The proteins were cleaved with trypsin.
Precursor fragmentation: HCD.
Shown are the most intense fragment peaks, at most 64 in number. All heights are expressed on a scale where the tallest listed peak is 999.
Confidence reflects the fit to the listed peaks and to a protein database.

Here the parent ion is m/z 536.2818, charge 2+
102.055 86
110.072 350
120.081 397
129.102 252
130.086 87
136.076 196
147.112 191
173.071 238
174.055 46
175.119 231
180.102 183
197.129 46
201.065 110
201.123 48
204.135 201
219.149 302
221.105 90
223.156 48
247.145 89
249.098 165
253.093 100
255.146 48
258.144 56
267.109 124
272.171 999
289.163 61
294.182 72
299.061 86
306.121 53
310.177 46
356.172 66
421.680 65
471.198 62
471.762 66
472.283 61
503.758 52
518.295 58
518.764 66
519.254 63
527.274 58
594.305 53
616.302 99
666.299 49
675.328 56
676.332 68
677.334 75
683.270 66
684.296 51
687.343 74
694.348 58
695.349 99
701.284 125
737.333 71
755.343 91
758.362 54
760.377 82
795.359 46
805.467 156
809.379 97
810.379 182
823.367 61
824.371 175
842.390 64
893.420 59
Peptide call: EHGFVNAIGK, confident, 99%
Modifications: none
Calculated mass: 1070.5509 Da
Mass error: -1.7 ppm
Share of listed intensity explained: 30%
Bond coverage: 6 of 9
Order taken from the database: G3-F4, V5-A7
Explained peaks: 147.11: y1 +K | 204.14: y2 +G | 471.76: y9(2+) | 267.11: b2 +EH | 471.20: b4 +GF | 755.34: b7 +VNA | 129.10: y1-H2O | 130.09: y1-NH3 | 249.10: b2-H2O | 306.12: b3-H2O | 666.30: b6-H2O | 737.33: b7-H2O | 102.06: a1 | 527.27: precursor-H2O(2+) | 110.07: Imm-H | 120.08: Imm-F